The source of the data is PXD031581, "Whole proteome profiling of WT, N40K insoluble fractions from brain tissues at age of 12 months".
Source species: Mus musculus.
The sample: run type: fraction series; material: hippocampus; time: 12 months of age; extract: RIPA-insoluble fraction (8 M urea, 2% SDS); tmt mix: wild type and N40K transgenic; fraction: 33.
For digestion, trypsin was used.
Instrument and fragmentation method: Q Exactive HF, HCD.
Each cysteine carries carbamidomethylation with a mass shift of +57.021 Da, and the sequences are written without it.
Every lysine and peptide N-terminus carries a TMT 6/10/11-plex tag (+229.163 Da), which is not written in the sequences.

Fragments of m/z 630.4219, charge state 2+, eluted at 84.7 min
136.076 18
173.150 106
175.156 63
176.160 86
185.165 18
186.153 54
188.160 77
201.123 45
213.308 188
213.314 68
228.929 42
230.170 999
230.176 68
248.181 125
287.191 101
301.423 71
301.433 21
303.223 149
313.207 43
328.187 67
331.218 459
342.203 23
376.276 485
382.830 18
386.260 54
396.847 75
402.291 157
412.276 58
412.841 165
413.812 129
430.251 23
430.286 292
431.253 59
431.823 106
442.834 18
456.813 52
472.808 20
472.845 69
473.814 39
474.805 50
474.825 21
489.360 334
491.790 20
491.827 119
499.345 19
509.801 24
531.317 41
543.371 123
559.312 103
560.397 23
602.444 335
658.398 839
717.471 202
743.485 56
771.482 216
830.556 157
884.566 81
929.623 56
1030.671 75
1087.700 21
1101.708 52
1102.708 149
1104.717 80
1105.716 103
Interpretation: TVLDILK (0.90); alternatively TVLDLLK (0.05)
PTMs: only the fixed ones
Elemental formula: C53[13C]8H108N10[15N]2O15
Monoisotopic mass: 1258.8266 Da
Explained intensity: 64%
Backbone bonds with an ion: 6 of 6
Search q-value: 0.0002
Precursor neutral mass: 1258.829 Da
Peak assignments, assuming the first: 230.170 -> whole tag, 658.398 -> b(4), 376.276 -> y(1), 331.218 -> b(1), 602.444 -> y(3), 489.360 -> y(2), 430.286 -> b(2), 771.482 -> b(5), 717.471 -> y(4), 830.556 -> y(5), 402.291 -> a(2), 303.223 -> a(1), 543.371 -> b(3), 884.566 -> b(6), 328.187 -> internal-VLD, 412.276 -> b(2)-H2O, 743.485 -> a(5), 929.623 -> y(6), 342.203 -> internal-LDI